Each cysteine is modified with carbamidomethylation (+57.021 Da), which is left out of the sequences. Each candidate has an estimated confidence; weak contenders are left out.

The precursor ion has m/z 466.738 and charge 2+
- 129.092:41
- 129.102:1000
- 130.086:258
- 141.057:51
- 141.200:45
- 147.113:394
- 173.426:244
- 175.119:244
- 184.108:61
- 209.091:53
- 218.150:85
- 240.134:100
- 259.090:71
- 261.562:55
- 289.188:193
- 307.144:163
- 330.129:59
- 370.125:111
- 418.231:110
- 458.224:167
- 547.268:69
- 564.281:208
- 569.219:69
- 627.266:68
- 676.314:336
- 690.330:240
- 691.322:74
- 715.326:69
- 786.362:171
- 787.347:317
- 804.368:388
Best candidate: KQEEEAAK
How sure: very strong
Modified residues: none
Molecular formula: C38H65N11O16
Calculated monoisotopic mass: 931.4611 Da
Backbone bonds with an ion: 7 of 7
From protein: GRB10-interacting GYF protein 2 (GIGYF2, Q6Y7W6)
Organism: Homo sapiens
Neutral mass: 931.461 Da
Interpreted peaks:
m/z 147.11: y1
m/z 218.15: y2
m/z 289.19: y3
m/z 418.23: y4
m/z 547.27: y5
m/z 676.31: y6
m/z 804.37: y7
m/z 715.33: b6
m/z 786.36: b7
m/z 129.10: y1-H2O
m/z 130.09: y1-NH3
m/z 787.35: y7-NH3
m/z 240.13: b2-NH3
m/z 627.27: b5-NH3
m/z 458.22: p-NH3++
m/z 259.09: int. EE
m/z 330.13: int. EEA

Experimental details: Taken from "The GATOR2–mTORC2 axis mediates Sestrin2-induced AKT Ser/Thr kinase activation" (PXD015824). The sample was taken from Homo sapiens. Recorded for this sample: strain: HepG2; material: cell lysate; extract: anti-Flag pull-down; time: 24 h after adenovirus. Peptides were produced with trypsin as the protease. Note that the data were acquired on Orbitrap Fusion with HCD fragmentation.